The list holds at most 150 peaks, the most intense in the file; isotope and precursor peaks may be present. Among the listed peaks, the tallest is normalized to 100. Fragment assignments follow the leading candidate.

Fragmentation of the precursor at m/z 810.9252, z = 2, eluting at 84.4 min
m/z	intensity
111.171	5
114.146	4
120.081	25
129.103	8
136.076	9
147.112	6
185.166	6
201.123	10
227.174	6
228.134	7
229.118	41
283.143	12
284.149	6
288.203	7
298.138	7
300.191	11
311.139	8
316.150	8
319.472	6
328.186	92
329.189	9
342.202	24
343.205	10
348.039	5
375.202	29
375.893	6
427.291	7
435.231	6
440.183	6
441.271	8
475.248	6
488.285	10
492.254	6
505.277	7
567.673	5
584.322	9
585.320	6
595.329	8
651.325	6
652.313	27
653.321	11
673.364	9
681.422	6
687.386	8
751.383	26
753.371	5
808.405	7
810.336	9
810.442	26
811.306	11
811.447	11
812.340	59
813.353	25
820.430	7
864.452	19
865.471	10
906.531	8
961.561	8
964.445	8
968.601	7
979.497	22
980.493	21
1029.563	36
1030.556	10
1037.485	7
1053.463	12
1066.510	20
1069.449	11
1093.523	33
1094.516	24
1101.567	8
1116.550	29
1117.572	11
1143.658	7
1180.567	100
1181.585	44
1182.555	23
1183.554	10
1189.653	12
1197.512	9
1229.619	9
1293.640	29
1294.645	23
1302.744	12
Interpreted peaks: 147.112 = y1+ +K | 505.277 = y4+ +NML | 652.313 = y5+ +M[Oxidation] | 751.383 = y6+ +V | 864.452 = y7+ +L | 979.497 = y8+ +D | 1093.523 = y9+ +N | 1180.567 = y10+ +S | 1293.640 = y11+ +L | 229.118 = b2+ +LD | 328.186 = b3+ +V | 441.271 = b4+ +L | 1116.550 = b10+ | 129.103 = y1-H2O+ | 687.386 = y6-CH4SO+ | 201.123 = a2+ | 300.191 = a3+ | 329.189 = b3+ iso1 | 653.321 = y5+ iso1 | 980.493 = y8+ iso1 | 1294.645 = y11+ iso1
Proposed peptide: LDVLSNDLVM[Oxidation]NMLK (fairly high); or LDVLSNDLVMNM[Oxidation]LK (very low)
Positional isomers that this scan does not fully resolve.
Monoisotopic mass: 1619.8263 Da | Explained intensity: 42% | Backbone bonds with an ion: 10 of 13 | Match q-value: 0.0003 | Protein: Fructose-1,6-bisphosphatase 1 (FBP1, P09467) | Observed mass: 1619.836 Da

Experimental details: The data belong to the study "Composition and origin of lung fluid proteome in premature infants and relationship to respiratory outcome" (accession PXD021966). Biological source: Homo sapiens. Sample details: material: tracheal aspirate; clinical group: intubated premature infant with lung injury. Proteolysis was carried out with trypsin. These are HCD spectra acquired on Q Exactive.